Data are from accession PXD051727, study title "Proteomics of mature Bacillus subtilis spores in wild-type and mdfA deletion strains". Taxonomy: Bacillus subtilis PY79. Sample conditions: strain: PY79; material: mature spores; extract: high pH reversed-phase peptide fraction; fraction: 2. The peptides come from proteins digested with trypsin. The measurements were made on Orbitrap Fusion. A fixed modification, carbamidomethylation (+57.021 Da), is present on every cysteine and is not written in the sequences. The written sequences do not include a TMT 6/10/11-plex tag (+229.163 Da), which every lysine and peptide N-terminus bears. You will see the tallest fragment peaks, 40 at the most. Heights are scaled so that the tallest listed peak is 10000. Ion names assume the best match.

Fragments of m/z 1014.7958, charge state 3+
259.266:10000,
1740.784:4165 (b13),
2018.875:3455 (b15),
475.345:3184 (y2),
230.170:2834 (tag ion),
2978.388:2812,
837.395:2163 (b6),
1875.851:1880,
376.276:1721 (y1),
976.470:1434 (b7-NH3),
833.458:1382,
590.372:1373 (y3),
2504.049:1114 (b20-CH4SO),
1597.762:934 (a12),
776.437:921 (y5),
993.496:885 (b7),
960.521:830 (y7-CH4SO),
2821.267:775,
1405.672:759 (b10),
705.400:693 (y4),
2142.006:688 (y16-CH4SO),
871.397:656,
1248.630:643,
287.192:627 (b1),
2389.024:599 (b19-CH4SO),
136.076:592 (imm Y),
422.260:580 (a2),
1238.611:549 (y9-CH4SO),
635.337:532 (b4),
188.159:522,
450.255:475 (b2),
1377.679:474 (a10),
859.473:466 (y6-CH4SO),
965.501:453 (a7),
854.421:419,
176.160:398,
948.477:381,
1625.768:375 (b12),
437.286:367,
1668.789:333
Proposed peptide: GYGQSDRPWEGYDYDTM[+15.9949]ADDVK - 99%
Mods: oxidation on M17; Monoisotopic mass: 3041.3755 Da; Precursor error: -3.3 ppm; Bond coverage: 14 of 21; Protein: AB hydrolase superfamily protein YisY (yisY, O06734); Residues: 58-79; Taxon: Bacillus subtilis; Measured neutral mass: 3041.366 Da; Residues whose order the peaks leave open: G3-Q4, S5-D6, P8-E10, G11-Y12, Y14-D15, T16-M17